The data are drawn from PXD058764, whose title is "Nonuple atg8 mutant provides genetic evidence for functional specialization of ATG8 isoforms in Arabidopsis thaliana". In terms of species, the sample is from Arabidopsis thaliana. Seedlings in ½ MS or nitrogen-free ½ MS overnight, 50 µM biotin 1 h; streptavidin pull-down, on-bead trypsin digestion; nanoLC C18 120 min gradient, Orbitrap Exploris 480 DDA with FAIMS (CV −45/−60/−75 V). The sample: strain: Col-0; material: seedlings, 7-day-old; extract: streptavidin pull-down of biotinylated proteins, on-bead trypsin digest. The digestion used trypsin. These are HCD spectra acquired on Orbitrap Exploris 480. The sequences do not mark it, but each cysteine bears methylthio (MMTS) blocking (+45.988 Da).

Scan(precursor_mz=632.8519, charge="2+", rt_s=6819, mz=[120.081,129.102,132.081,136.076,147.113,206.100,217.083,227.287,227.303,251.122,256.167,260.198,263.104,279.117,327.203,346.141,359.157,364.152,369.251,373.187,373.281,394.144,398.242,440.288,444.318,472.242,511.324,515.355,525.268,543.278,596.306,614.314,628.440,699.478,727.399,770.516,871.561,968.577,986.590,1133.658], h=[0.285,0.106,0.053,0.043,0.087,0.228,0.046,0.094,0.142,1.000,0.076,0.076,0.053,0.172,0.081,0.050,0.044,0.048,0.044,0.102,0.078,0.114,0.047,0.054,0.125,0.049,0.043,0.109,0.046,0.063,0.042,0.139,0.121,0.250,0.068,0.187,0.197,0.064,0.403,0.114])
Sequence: MFDTAALAALLK
Match confidence: almost certain
Also possible: none found
Explained intensity: 76%; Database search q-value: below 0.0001; Neutral mass: 1263.689 Da; Residues whose order the peaks leave open: none
Ion assignments: 120.081 = Imm-F, 129.102 = y1-18, 147.113 = y1, 217.083 = DT internal, 251.122 = a2, 256.167 = AAL internal, 260.198 = y2, 263.104 = FD internal, 279.117 = b2, 327.203 = AALA internal, 346.141 = FDT-18 internal, 359.157 = DTAA internal, 364.152 = FDT internal, 369.251 = LAAL internal, 373.281 = y3, 394.144 = b3, 444.318 = y4, 515.355 = y5, 628.440 = y6, 699.478 = y7, 770.516 = y8, 871.561 = y9, 968.577 = y10-18, 986.590 = y10, 1133.658 = y11